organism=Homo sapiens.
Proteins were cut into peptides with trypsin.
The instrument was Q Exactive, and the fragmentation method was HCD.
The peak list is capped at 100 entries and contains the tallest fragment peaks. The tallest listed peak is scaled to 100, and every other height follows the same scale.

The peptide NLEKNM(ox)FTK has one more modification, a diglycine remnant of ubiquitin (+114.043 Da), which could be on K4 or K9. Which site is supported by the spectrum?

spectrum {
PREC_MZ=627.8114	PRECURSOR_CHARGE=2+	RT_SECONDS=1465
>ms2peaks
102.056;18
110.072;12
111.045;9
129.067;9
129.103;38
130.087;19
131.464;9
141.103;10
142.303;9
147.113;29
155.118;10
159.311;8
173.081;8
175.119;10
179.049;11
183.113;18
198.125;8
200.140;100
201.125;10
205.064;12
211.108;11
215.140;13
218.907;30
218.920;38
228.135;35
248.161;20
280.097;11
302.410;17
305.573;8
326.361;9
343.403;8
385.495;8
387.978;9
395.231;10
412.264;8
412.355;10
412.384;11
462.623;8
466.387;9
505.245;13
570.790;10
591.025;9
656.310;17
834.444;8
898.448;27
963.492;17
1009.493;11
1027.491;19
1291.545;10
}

The position is K4, as in NLEK(gg)NM(ox)FTK. Fits K4, not K9: y1 at 147.113, y2 at 248.161 and y3 at 395.231.

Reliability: confident
Annotated peaks:
200.140 a2
129.103 y1-H2O
228.135 b2
147.113 y1
898.448 y6
248.161 y2
130.087 y1-NH3
1027.491 y7
102.056 imm(E)
656.310 y5
963.492 y7-CH4SO
505.245 y7-H2O^2
211.108 b2-NH3
570.790 y8^2
395.231 y3
834.444 y6-CH4SO